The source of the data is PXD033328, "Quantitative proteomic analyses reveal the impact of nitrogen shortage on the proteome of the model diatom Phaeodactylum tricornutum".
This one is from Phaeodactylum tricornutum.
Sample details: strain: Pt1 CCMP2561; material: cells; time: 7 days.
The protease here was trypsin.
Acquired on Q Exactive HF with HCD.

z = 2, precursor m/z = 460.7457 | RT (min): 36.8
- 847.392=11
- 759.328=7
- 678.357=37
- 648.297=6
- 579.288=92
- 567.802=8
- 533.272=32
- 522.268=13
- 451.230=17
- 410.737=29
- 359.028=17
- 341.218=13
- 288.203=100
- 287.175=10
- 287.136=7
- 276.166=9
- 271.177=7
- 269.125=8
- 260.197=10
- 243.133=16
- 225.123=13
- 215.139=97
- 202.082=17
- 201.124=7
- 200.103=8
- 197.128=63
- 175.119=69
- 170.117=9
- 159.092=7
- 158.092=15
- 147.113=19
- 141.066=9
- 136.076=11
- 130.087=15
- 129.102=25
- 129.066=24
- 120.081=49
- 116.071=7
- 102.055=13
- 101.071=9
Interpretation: ELVGAFER
Chance of being right: 0.99
Elemental formula: C41H65N11O13
Backbone bonds with an ion: 5 of 7
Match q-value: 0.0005
Protein match: Isochorismatase-like domain-containing protein (PTTT1_LOCUS8311, A0A8J9X1Y0)
Protein positions: 189-196
Observed mass: 919.477 Da
Explained peaks:
175.119  y1+
451.230  y3+
522.268  y4+
579.288  y5+
678.357  y6+
243.133  b2+
158.092  y1-NH3+
287.136  y2-NH3+
225.123  b2-H2O+
102.055  a1+
215.139  a2+
101.071  int(GA-CO)
129.066  int(GA)
341.218  int(LVGA)
120.081  F immonium